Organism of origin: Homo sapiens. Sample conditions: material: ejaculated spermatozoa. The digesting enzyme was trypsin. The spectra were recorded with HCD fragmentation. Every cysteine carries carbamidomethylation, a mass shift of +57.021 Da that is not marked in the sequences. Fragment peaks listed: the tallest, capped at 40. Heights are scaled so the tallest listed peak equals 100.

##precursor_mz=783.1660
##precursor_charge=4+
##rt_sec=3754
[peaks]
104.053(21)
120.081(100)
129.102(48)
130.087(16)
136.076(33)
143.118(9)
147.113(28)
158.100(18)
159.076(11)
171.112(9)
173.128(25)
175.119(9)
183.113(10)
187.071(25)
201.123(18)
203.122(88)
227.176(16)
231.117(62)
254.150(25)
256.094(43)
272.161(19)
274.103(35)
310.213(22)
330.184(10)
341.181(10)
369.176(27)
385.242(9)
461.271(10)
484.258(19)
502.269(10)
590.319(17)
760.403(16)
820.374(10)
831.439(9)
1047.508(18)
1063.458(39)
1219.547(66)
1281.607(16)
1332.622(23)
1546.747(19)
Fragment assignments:
mz,ion
147.113,y1 +K
461.271,y4 +GEK
590.319,y5 +E
820.374,y7 +DD
1063.458,y9 +NE
1219.547,y11 +GV
1332.622,y12 +L
1546.747,y14 +TL
231.117,b2 +MV
330.184,b3 +V
502.269,b5 +TA
129.102,y1-H2O
130.087,y1-NH3
484.258,b5-H2O
203.122,a2
143.118,AV-CO internal
159.076,TG internal
171.112,AV internal
173.128,VT-CO internal
183.113,VT-H2O internal
187.071,EG internal
201.123,VT internal
227.176,II internal
254.150,VTA-H2O internal
272.161,VTA internal
385.242,TGII internal
104.053,imm(M)
Best candidate: MVVTAVGVNSQTGIILTLLGVNEDDEGEKK - very likely, 90%
Modifications: none; Elemental formula: C134H229N35O48S; Theoretical neutral mass: 3128.6275 Da; Share of listed intensity explained: 65%; Neutral mass: 3128.635 Da